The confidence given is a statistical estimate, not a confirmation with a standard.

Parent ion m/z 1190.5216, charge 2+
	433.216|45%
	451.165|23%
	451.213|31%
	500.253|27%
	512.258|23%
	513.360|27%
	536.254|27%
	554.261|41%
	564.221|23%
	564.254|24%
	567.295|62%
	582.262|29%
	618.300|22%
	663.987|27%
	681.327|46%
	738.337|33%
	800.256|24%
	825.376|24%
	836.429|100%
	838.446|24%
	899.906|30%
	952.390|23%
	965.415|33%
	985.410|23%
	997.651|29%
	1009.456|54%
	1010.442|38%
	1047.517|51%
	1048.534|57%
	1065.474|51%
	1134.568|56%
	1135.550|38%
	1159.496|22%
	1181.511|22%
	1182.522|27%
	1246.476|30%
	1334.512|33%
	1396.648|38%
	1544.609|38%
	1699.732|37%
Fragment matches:
y4: 567.30
y7: 836.43
y9: 1047.52
y10: 1134.57
y11^2: 618.30
y15: 1699.73
y16^2: 899.91
y17^2: 965.42
y19^2: 1065.47
b4: 451.21
b5: 582.26
b6: 681.33
b7: 738.34
b8: 825.38
b9: 985.41
b11: 1246.48
b14: 1544.61
b4-18: 433.22
b5-18: 564.25
a5: 554.26
precursor-18^2: 1181.51
Best hit: SYLSMVGSC[+57.0215]C[+57.0215]TSPNPTAC[+57.0215]FLK (firm, 99%)
Chemical formula: C100H158N26O33S4
Precursor mass error: -3.4 ppm
Cleavages seen: 12 of 20
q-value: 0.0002
Residues the ladder does not order: S1-Y2, L3-S4, P13-N14, P15-A17, C18-K21

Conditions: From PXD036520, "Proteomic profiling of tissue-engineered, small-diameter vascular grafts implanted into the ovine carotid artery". Source organism: Ovis aries. Digestion protease: trypsin. Instrument for these spectra: timsTOF Pro.